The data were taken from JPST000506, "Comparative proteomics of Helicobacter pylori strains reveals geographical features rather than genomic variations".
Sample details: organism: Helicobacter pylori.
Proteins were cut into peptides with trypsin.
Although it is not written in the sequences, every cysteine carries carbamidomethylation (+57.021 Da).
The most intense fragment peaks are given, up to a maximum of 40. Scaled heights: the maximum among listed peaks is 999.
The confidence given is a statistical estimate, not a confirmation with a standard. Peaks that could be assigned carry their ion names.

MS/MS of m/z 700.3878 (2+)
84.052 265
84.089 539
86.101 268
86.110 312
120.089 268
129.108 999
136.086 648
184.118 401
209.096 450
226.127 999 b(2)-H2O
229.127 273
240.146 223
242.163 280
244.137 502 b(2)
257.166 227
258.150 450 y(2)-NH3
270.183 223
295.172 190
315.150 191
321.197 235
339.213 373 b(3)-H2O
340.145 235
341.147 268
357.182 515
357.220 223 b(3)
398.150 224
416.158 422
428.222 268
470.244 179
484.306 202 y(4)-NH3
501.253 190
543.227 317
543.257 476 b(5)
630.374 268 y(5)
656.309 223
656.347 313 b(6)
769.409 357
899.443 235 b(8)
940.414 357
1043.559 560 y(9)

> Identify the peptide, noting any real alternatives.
{"DKIDALNELLQK": "99%"}

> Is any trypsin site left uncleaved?
The count is 1, after K2.